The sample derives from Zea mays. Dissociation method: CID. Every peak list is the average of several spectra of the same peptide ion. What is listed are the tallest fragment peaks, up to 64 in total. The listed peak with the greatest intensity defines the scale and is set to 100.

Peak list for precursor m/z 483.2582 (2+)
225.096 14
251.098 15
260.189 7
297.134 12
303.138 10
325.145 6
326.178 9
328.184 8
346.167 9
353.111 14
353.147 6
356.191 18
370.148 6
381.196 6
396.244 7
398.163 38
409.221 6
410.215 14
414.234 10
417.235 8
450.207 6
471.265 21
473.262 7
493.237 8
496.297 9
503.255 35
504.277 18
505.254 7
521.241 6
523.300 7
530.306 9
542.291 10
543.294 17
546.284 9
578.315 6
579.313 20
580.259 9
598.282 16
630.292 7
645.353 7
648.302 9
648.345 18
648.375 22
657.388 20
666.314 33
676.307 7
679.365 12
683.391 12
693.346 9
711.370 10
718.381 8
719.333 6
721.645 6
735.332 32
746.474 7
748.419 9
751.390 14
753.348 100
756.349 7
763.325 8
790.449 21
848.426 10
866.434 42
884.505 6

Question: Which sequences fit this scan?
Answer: VISYFLSH
ID confidence: 99%

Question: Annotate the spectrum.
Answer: 753.35 -> y6; 866.43 -> y7; 398.16 -> internal SYF; 503.26 -> y4; 666.31 -> y5; 735.33 -> y6-H2O; 356.19 -> y3; 225.10 -> y2-H2O; 848.43 -> y7-H2O; 648.30 -> y5-H2O